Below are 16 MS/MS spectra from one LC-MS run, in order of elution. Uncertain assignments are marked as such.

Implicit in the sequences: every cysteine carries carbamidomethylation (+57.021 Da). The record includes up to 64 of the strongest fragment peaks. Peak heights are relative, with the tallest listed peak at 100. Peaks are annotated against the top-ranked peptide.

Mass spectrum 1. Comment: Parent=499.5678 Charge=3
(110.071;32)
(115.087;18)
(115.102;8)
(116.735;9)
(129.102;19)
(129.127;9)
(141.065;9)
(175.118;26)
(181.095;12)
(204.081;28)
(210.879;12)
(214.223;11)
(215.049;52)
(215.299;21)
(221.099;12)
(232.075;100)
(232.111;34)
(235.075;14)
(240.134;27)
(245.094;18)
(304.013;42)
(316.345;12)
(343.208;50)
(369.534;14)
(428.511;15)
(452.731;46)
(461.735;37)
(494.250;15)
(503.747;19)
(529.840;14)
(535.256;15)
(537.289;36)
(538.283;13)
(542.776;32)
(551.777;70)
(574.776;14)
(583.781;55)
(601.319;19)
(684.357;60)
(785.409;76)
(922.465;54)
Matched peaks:
- 175.12: y1 +R
- 343.21: y3 +PA
- 537.29: y5 +GH
- 684.36: y6 +F
- 785.41: y7 +T
- 922.47: y8 +H
- 461.74: y8²⁺
- 535.26: y9²⁺ +M(+15.99)
- 583.78: y10²⁺ +P
- 232.08: b2 +AC
- 452.73: y8-H2O²⁺
- 551.78: y10-CH4SO²⁺
- 574.78: y10-H2O²⁺
- 204.08: a2
- 245.09: int. PM(+15.99)
- 110.07: H immonium
Peptide: ACVPM(+15.99)HTFGHPAR - 99%
Formula: C64H97N21O17S2
Theoretical neutral mass: 1495.6813 Da
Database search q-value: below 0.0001

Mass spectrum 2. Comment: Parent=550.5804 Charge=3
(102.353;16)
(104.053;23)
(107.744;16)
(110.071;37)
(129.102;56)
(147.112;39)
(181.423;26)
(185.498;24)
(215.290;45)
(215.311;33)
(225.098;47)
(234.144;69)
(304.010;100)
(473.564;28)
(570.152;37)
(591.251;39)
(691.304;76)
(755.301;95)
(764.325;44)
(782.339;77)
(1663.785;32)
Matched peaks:
- 147.11: y1 +K
- 234.14: y2 +S
- 755.30: y6
- 782.34: b7
- 129.10: y1-H2O
- 591.25: y5-NH3
- 691.30: y6-CH4SO
- 764.33: b7-H2O
- 225.10: int. SH
- 104.05: M immonium
- 110.07: H immonium
Peptide: LNSHNESIM(+15.99)QDMSK - 80% / LNSHNESIMQDM(+15.99)SK - 10%
Localization is not certain.
Protein's organism: Helicobacter cinaedi

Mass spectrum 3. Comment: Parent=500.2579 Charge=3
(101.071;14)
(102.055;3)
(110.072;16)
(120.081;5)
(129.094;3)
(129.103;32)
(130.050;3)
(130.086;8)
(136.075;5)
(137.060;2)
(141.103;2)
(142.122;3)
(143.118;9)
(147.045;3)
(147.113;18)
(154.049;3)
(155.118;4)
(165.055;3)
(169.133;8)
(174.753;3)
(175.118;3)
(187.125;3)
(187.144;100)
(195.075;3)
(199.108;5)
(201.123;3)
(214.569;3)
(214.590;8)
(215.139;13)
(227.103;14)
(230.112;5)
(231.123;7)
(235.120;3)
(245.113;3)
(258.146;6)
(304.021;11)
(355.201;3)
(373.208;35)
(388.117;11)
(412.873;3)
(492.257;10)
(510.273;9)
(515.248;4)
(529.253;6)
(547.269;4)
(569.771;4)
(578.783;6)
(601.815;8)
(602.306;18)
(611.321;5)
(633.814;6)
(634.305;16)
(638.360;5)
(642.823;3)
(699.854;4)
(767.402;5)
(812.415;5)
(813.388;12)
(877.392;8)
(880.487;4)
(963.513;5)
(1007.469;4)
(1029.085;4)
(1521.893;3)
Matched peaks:
- 147.11: y1 +K
- 373.21: y3 +PE
- 510.27: y4 +H
- 638.36: y5 +K
- 767.40: y6 +E
- 880.49: y7 +L
- 578.78: y9²⁺ +EM(+15.99)
- 642.82: y10²⁺ +Q
- 215.14: b2 +TL
- 129.10: y1-H2O
- 130.09: y1-NH3
- 258.15: y2-H2O
- 355.20: y3-H2O
- 492.26: y4-H2O
- 633.81: y10-H2O²⁺
- 634.31: y10-NH3²⁺
- 187.14: a2
- 199.11: int. PE-CO
- 227.10: int. PE
- 235.12: int. HP
- 101.07: Q immonium
- 102.06: E immonium
- 110.07: H immonium
Peptide: TLQEM(+15.99)LEKHPEK - 99%
Formula: C64H107N17O22S
Theoretical neutral mass: 1497.7497 Da
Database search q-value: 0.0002
Protein's organism: Helicobacter cinaedi

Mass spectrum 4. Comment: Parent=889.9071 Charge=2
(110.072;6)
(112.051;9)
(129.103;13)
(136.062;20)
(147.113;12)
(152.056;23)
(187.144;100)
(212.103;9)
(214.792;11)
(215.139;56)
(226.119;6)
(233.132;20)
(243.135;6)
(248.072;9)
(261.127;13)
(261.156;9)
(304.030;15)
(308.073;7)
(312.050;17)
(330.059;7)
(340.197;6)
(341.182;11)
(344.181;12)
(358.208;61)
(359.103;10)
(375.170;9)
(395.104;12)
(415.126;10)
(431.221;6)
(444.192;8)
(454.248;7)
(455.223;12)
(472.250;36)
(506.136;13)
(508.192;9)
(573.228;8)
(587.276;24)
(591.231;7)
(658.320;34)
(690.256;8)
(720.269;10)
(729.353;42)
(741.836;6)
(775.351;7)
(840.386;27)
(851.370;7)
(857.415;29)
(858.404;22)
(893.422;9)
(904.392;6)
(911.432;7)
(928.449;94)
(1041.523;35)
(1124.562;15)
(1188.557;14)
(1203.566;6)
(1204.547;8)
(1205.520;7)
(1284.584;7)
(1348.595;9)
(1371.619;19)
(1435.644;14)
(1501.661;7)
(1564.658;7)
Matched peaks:
- 147.11: y1 +K
- 261.16: y2 +N
- 358.21: y3 +P
- 472.25: y4 +N
- 587.28: y5 +D
- 658.32: y6 +A
- 729.35: y7 +A
- 857.42: y8 +Q
- 928.45: y9 +A
- 1041.52: y10 +I
- 1188.56: y11 +M(+15.99)
- 1348.60: y12 +C
- 1435.64: y13 +S
- 1564.66: y14 +E
- 215.14: b2 +TL
- 344.18: b3 +E
- 431.22: b4 +S
- 851.37: b7 +CM(+15.99)I
- 129.10: y1-H2O
- 340.20: y3-H2O
- 341.18: y3-NH3
- 455.22: y4-NH3
- 840.39: y8-NH3
- 911.43: y9-NH3
- 1124.56: y11-CH4SO
- 573.23: b5-H2O
- 720.27: b6-H2O
- 858.40: b8-CH4SO
- 904.39: b8-H2O
- 187.14: a2
- 212.10: int. NP
- 233.13: int. M(+15.99)I-CO
- 243.14: int. LE
- 248.07: int. SC
- 261.13: int. M(+15.99)I
- 308.07: int. CM(+15.99)
- 395.10: int. SCM(+15.99)
- 508.19: int. SCM(+15.99)I
Peptide: TLESCM(+15.99)IAQAADNPNK - 99%
Formula: C71H119N21O28S2
Theoretical neutral mass: 1777.7975 Da
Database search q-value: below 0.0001
Protein's organism: Helicobacter cinaedi

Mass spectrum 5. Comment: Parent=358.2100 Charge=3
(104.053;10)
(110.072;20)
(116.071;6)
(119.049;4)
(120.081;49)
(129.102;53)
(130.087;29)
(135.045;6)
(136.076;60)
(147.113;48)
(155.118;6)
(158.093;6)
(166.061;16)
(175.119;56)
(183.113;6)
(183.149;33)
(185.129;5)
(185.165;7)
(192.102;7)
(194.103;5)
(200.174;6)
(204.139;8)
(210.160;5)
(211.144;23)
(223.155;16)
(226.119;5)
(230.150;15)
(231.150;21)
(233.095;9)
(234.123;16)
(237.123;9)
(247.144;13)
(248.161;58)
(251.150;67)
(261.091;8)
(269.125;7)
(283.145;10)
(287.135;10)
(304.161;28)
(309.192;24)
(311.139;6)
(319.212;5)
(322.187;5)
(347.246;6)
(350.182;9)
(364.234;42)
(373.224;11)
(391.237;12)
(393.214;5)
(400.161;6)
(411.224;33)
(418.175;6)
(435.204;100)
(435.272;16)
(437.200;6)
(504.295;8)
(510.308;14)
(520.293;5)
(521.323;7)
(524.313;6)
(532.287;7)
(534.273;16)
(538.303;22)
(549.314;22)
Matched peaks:
- 147.11: y1 +K
- 248.16: y2 +T
- 411.22: y3 +Y
- 524.31: y4 +L
- 251.15: b2 +IH
- 364.23: b3 +I
- 435.27: b4 +A
- 549.31: b5 +N
- 129.10: y1-H2O
- 130.09: y1-NH3
- 230.15: y2-H2O
- 116.07: y2-NH3²⁺
- 393.21: y3-H2O
- 532.29: b5-NH3
- 223.16: a2
- 521.32: a5
- 322.19: int. HIA
- 110.07: H immonium
- 136.08: Y immonium
Peptide: IHIANLYTK - 99%
Formula: C50H81N13O13
Theoretical neutral mass: 1071.6077 Da
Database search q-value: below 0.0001
Protein's organism: Helicobacter cinaedi
Further peaks fit a co-eluting peptide: KVYFVMER (3+), giving y1 175.12, y2 304.16, b3 391.24, y3 435.20, y4 534.27, b4 538.30

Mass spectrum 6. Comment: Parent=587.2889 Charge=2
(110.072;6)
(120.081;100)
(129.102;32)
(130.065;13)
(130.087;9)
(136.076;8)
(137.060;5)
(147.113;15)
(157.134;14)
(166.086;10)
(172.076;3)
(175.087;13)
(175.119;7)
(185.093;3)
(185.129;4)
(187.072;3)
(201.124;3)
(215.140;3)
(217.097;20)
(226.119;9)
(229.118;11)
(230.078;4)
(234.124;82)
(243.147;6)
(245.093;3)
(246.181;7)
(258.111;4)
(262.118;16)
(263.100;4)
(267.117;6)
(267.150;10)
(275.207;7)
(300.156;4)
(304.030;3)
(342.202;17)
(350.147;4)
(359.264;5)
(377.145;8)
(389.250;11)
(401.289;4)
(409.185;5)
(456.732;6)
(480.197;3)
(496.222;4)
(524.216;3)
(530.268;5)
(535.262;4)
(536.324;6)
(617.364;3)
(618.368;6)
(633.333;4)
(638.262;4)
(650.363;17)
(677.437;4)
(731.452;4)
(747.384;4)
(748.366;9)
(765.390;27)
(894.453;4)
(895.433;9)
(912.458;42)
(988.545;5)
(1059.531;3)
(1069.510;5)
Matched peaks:
- 147.11: y1 +K
- 275.21: y2 +K
- 389.25: y3 +N
- 536.32: y4 +F
- 650.36: y5 +N
- 765.39: y6 +D
- 912.46: y7 +F
- 456.73: y7²⁺
- 1059.53: y8 +F
- 530.27: y8²⁺
- 262.12: b2 +NF
- 409.19: b3 +F
- 524.22: b4 +D
- 638.26: b5 +N
- 129.10: y1-H2O
- 130.09: y1-NH3
- 633.33: y5-NH3
- 747.38: y6-H2O
- 748.37: y6-NH3
- 894.45: y7-H2O
- 895.43: y7-NH3
- 245.09: b2-NH3
- 234.12: a2
- 496.22: a4
- 230.08: int. DN
- 243.15: int. NK
- 377.15: int. FDN
- 120.08: F immonium
Peptide: NFFDNFNKK - 99%
Formula: C55H76N14O15
Theoretical neutral mass: 1172.5615 Da
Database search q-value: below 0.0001
Protein's organism: Helicobacter cinaedi

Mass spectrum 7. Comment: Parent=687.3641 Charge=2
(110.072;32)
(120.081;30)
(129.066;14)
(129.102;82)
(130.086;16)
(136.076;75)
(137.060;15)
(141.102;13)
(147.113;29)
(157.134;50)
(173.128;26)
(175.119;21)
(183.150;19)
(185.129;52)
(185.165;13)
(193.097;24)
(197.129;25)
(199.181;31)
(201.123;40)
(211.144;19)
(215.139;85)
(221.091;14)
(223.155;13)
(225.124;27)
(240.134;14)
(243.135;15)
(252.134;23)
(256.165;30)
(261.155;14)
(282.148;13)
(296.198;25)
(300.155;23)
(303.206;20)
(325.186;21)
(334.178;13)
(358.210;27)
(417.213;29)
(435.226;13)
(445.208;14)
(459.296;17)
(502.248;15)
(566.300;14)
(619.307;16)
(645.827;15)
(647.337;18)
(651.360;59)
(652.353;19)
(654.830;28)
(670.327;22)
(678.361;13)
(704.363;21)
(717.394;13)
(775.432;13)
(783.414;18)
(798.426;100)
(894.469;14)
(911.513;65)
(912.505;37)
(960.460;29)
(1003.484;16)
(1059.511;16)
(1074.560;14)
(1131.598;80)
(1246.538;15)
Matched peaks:
- 147.11: y1 +K
- 651.36: y5
- 798.43: y6 +F
- 911.51: y7 +L
- 1074.56: y8 +Y
- 1131.60: y9 +G
- 566.30: y9²⁺
- 243.14: b2 +EI
- 300.16: b3 +G
- 129.10: y1-H2O
- 130.09: y1-NH3
- 225.12: b2-H2O
- 282.15: b3-H2O
- 445.21: b4-H2O
- 215.14: a2
- 678.36: prec-H2O²⁺
- 334.18: int. IGY
- 120.08: F immonium
- 136.08: Y immonium
Peptide: EIGYLFGQYRK - 99%
Formula: C65H96N16O17
Theoretical neutral mass: 1372.7139 Da
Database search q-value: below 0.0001
Protein's organism: Helicobacter cinaedi

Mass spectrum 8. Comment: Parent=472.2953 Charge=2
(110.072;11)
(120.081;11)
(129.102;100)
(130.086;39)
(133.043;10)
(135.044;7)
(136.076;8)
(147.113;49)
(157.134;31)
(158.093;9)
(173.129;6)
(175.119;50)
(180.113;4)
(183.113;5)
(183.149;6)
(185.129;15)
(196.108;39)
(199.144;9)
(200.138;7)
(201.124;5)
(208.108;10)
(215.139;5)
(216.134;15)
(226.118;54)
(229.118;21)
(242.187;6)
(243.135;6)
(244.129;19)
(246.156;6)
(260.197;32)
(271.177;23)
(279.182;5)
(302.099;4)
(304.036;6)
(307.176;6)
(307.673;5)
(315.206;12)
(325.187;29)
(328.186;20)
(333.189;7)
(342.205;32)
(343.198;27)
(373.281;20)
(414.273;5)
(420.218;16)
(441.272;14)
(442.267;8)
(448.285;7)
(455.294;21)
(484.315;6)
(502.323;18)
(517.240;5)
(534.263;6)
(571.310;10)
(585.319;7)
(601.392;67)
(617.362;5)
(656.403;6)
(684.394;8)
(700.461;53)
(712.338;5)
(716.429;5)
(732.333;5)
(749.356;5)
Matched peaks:
- 147.11: y1 +K
- 260.20: y2 +I
- 242.19: b2 +KI
- 585.32: b5 +IDD
- 684.39: b6 +V
- 129.10: y1-H2O
- 130.09: y1-NH3
- 571.31: y5-H2O
Peptide: KIIDDVIK - 95%
Formula: C43H78N10O13
Theoretical neutral mass: 942.5750 Da
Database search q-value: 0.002
Protein's organism: Helicobacter cinaedi

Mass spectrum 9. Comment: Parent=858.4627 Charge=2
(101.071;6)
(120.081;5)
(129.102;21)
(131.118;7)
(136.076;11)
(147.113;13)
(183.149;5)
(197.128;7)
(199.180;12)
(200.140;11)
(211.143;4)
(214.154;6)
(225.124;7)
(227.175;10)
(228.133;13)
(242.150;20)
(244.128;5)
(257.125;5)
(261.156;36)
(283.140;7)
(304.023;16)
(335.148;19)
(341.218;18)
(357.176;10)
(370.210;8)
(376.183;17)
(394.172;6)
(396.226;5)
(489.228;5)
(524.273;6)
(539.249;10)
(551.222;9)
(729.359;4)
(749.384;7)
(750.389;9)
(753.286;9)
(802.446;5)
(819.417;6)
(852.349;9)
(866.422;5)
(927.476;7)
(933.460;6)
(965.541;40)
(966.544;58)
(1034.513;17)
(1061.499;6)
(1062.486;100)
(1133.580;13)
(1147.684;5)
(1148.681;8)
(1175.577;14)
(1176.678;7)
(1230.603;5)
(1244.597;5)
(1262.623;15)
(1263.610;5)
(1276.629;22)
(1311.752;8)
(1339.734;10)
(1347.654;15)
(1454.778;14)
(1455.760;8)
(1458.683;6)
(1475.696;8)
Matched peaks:
- 147.11: y1 +K
- 819.42: y7
- 933.46: y8 +N
- 1034.51: y9 +T
- 1133.58: y10 +V
- 1262.62: y11 +E
- 227.18: b2 +IL
- 341.22: b3 +N
- 129.10: y1-H2O
- 1244.60: y11-H2O
- 199.18: a2
- 101.07: Q immonium
Peptide: ILNIEVTNTQNESLK - 90%
Formula: C73H126N20O27
Theoretical neutral mass: 1714.9101 Da
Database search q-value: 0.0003
Protein's organism: Helicobacter cinaedi

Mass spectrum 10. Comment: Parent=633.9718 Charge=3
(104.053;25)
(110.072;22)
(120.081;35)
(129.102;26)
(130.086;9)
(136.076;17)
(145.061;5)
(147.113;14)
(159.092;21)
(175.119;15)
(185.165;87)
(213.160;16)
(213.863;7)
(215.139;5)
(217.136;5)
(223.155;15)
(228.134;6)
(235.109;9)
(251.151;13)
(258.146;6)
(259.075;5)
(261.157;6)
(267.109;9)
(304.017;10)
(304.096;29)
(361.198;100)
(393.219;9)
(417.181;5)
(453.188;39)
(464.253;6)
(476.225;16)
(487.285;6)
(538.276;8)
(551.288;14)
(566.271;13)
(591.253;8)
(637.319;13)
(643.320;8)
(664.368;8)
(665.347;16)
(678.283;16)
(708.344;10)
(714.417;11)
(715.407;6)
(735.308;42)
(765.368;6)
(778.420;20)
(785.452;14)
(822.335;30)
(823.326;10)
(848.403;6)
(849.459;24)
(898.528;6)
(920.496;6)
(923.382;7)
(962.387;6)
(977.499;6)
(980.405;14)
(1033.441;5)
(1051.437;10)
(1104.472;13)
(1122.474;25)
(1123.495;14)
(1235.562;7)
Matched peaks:
- 175.12: y1 +R
- 361.20: y2 +W
- 476.23: y3 +D
- 591.25: y4 +D
- 678.28: y5 +S
- 735.31: y6 +G
- 822.34: y7 +S
- 923.38: y8 +T
- 980.41: y9 +G
- 1051.44: y10 +A
- 1122.47: y11 +A
- 1235.56: y12 +I
- 213.16: b2 +VI
- 778.42: b6
- 849.46: b7 +A
- 920.50: b8 +A
- 453.19: y8-H2O²⁺
- 962.39: y9-H2O
- 1104.47: y11-H2O
- 185.17: a2
- 145.06: int. SG
- 223.16: int. HI-CO
- 251.15: int. HI
- 267.11: int. EH
- 566.27: int. IWEH
- 110.07: H immonium
- 159.09: W immonium
Peptide: VIWEHIAAGTSGSDDWR - 99%
Formula: C84H122N24O27
Theoretical neutral mass: 1898.8911 Da
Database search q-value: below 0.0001
Protein's organism: Helicobacter cinaedi
Further peaks fit a co-eluting peptide: DGMLANLSAM(+15.99)VK (2+), giving y1 147.11, b3 304.10, y3 393.22, b4 417.18, y4 464.25, y5 551.29, y6 664.37

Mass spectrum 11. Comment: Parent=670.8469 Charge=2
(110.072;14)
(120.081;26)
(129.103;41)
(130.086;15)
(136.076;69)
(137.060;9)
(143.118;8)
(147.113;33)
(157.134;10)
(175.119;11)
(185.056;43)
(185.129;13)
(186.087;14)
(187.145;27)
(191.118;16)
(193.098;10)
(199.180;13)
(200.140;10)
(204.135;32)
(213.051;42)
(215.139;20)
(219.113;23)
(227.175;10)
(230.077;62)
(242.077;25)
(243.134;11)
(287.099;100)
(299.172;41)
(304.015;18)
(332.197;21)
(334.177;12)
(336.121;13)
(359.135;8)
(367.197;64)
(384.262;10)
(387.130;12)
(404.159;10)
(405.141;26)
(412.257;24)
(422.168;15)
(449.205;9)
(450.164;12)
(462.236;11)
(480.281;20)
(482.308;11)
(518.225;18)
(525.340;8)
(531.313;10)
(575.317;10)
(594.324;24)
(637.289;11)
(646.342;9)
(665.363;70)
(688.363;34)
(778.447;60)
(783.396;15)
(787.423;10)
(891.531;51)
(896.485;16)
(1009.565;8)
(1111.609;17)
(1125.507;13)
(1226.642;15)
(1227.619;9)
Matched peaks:
- 147.11: y1 +K
- 204.14: y2 +G
- 367.20: y3 +Y
- 480.28: y4 +I
- 594.32: y5 +N
- 665.36: y6 +A
- 778.45: y7 +I
- 891.53: y8 +L
- 1111.61: y10 +GY
- 1226.64: y11 +D
- 230.08: b2 +ND
- 287.10: b3 +G
- 450.16: b4 +Y
- 129.10: y1-H2O
- 130.09: y1-NH3
- 213.05: b2-NH3
- 422.17: a4
- 157.13: int. IA-CO
- 185.13: int. IA
- 186.09: int. AN
- 199.18: int. LI-CO
- 227.18: int. LI
- 299.17: int. IAN
- 334.18: int. GYL
- 336.12: int. DGY
- 412.26: int. LIAN
- 449.21: int. DGYL
- 462.24: int. ANIY
- 136.08: Y immonium
Peptide: NDGYLIANIYGK - 99%
Formula: C61H93N15O19
Theoretical neutral mass: 1339.6772 Da
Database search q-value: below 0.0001
Protein's organism: Helicobacter cinaedi

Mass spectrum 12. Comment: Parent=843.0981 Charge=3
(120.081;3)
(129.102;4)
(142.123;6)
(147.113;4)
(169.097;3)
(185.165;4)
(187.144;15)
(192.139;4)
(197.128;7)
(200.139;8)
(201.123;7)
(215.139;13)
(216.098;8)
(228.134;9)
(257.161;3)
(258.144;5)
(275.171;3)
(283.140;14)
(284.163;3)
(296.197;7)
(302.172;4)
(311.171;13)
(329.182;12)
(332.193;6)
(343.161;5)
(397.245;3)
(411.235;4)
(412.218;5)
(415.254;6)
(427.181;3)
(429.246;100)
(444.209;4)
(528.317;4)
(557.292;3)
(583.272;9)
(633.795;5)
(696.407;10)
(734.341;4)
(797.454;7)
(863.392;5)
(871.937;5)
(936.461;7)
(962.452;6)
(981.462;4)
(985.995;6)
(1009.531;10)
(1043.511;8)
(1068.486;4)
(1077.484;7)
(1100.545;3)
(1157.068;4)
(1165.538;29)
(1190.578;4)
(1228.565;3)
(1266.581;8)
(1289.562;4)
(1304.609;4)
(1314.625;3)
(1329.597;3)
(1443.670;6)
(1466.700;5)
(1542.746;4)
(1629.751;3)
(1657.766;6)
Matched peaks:
- 147.11: y1 +K
- 275.17: y2 +Q
- 332.19: y3 +G
- 429.25: y4 +P
- 528.32: y5 +V
- 696.41: y7 +PA
- 797.45: y8 +T
- 1009.53: y10 +PD
- 871.94: y16²⁺
- 936.46: y17²⁺ +E
- 986.00: y18²⁺ +V
- 1043.51: y19²⁺ +D
- 1157.07: y21²⁺ +NL
- 215.14: b2 +IT
- 329.18: b3 +N
- 557.29: b5 +LD
- 129.10: y1-H2O
- 257.16: y2-H2O
- 258.14: y2-NH3
- 411.24: y4-H2O
- 412.22: y4-NH3
- 197.13: b2-H2O
- 311.17: b3-H2O
- 187.14: a2
- 169.10: int. PA
- 200.14: int. NL-CO
- 216.10: int. TN
- 228.13: int. NL
- 283.14: int. PGQ
- 343.16: int. NLD
- 444.21: int. TNLD
Peptide: ITNLDVEYALRDDPDTPAVPGQK - 99%
Formula: C110H175N29O39
Theoretical neutral mass: 2526.2602 Da
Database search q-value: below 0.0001
Protein's organism: Helicobacter cinaedi

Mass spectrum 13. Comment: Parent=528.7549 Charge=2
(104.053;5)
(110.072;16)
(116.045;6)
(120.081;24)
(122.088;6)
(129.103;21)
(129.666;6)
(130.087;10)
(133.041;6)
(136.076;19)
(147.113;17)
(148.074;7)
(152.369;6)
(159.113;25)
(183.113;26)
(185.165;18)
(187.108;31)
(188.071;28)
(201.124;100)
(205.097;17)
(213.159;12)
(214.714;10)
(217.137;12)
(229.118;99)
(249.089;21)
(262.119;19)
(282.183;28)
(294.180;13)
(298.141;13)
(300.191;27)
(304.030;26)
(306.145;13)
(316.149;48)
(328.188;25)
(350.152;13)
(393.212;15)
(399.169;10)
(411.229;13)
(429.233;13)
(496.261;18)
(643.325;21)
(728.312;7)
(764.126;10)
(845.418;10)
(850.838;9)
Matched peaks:
- 147.11: y1 +K
- 294.18: y2 +F
- 496.26: y4 +AM
- 643.33: y5 +F
- 845.42: y7 +AM
- 129.10: y1-H2O
- 130.09: y1-NH3
- 104.05: M immonium
- 120.08: F immonium
Peptide: NPAMFAMFK - 90%
Formula: C49H73N11O11S2
Theoretical neutral mass: 1055.4932 Da
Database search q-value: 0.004
Protein's organism: Helicobacter cinaedi

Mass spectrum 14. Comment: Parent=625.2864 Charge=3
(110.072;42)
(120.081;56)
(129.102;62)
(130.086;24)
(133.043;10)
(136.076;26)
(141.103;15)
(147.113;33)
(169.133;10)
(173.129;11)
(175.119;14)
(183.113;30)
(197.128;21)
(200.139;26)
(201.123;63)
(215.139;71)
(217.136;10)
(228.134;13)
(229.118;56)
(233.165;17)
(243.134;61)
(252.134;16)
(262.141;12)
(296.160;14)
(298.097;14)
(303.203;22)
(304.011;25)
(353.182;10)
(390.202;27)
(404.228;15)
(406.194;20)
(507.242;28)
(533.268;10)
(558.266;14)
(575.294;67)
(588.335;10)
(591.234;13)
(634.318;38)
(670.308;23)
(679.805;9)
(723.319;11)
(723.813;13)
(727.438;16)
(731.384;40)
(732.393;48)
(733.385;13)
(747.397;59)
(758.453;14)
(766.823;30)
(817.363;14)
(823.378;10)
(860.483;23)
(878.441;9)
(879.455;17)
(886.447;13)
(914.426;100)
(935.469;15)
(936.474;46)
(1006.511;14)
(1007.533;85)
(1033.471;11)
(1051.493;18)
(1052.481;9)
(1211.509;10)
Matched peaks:
- 147.11: y1 +K
- 262.14: y2 +D
- 406.19: y4 +GS
- 507.24: y5 +T
- 670.31: y6 +Y
- 817.36: y7 +F
- 914.43: y8 +P
- 1051.49: y9 +H
- 1211.51: y10 +C
- 679.81: y11²⁺ +F
- 723.32: y12²⁺ +S
- 766.82: y13²⁺ +S
- 229.12: b2 +ID
- 823.38: b7
- 129.10: y1-H2O
- 130.09: y1-NH3
- 1033.47: y9-H2O
- 201.12: a2
- 110.07: H immonium
- 120.08: F immonium
- 133.04: C(cam) immonium
- 136.08: Y immonium
Peptide: IDISSFCHPFYTGSDK - 99%
Formula: C84H120N20O27S
Theoretical neutral mass: 1872.8352 Da
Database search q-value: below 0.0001
Protein's organism: Helicobacter cinaedi

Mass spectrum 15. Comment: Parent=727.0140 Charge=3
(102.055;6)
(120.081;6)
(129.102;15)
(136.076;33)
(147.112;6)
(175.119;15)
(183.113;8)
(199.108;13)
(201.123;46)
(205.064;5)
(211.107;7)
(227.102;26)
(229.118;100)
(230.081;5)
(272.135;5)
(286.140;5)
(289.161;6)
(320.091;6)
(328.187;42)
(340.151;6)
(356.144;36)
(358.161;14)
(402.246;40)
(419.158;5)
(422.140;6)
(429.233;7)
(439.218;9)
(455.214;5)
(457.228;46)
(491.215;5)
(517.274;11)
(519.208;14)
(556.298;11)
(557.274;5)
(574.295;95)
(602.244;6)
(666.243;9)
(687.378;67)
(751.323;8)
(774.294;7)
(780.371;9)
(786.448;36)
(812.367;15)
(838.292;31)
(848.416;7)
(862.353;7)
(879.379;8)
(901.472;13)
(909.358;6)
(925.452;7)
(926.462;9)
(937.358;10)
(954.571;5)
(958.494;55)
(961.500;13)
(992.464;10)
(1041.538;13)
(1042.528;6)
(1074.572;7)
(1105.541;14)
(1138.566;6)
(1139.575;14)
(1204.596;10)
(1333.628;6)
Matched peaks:
- 175.12: y1 +R
- 289.16: y2 +N
- 402.25: y3 +L
- 517.27: y4 +D
- 574.30: y5 +G
- 687.38: y6 +I
- 786.45: y7 +V
- 901.47: y8 +D
- 958.49: y9 +G
- 1105.54: y10 +M(+15.99)
- 812.37: y14²⁺
- 229.12: b2 +VE
- 328.19: b3 +V
- 457.23: b4 +E
- 556.30: b5 +V
- 272.14: y2-NH3
- 1041.54: y10-CH4SO
- 1204.60: y11-CH4SO
- 780.37: y14-CH4SO²⁺
- 211.11: b2-H2O
- 439.22: b4-H2O
- 201.12: a2
- 429.23: a4
- 199.11: int. PE-CO
- 205.06: int. M(+15.99)G
- 227.10: int. PE
- 286.14: int. IGD
- 320.09: int. M(+15.99)GD
- 340.15: int. EVE-H2O
- 356.14: int. PEE
- 358.16: int. EVE
- 419.16: int. M(+15.99)GDV
- 455.21: int. EVPE
- 519.21: int. PEEY
- 666.24: int. PEEYM(+15.99)
- 102.06: E immonium
- 136.08: Y immonium
Peptide: VEVEVPEEYM(+15.99)GDVIGDLNR - 99%
Formula: C93H147N23O35S
Theoretical neutral mass: 2178.0151 Da
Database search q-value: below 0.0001
Protein's organism: Helicobacter cinaedi
Further peaks fit a co-eluting peptide: AYKEAGLDLLIIQCANMQK (3+), giving y1 147.11, y6 751.32, b8 848.42, y7 879.38, b9 961.50, y8 992.46

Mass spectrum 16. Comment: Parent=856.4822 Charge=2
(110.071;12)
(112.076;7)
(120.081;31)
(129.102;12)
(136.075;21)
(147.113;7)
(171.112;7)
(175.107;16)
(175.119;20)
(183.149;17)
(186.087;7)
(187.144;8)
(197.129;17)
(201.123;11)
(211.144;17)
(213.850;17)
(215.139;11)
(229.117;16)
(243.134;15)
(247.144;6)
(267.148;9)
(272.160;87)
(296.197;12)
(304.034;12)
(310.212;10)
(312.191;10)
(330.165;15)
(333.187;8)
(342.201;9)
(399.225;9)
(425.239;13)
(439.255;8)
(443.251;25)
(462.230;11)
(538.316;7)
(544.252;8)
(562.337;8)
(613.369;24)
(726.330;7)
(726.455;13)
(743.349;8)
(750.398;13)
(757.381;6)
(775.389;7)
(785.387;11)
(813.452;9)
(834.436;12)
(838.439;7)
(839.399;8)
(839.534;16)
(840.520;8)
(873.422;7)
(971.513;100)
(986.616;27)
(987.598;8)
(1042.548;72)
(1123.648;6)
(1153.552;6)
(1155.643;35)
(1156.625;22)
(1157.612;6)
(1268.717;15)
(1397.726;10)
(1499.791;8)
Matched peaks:
- 175.12: y1 +R
- 613.37: y5
- 726.46: y6 +I
- 839.53: y7 +I
- 986.62: y8 +F
- 1123.65: y9 +H
- 562.34: y9²⁺
- 1499.79: y13
- 750.40: y13²⁺
- 873.42: b8
- 110.07: H immonium
- 120.08: F immonium
Peptide: VLDGGFHFIIPIIDR - 95%
Formula: C82H126N20O20
Theoretical neutral mass: 1710.9457 Da
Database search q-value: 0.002
Protein's organism: Helicobacter cinaedi
Further peaks fit a co-eluting peptide: ITVELIAPVALEEGTR (2+), giving b2 215.14, y3 333.19, b4 443.25, y4 462.23, y9 971.51, y10 1042.55, y11 1155.64, y12 1268.72

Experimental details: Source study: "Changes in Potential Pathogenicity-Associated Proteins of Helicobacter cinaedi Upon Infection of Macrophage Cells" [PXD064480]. organism=Helicobacter cinaedi CCUG 18818 = ATCC BAA-847. Proteome of Helicobacter cinaedi strain BAA-847 was profiled under standard culture conditions and after 24 h infection of M1-type macrophages derived from donor blood, to find proteins linked to pathogenicity and foam cell formation. Conditions of this sample: strain: ATCC BAA-847. The protease here was trypsin. Measured on Q Exactive HF.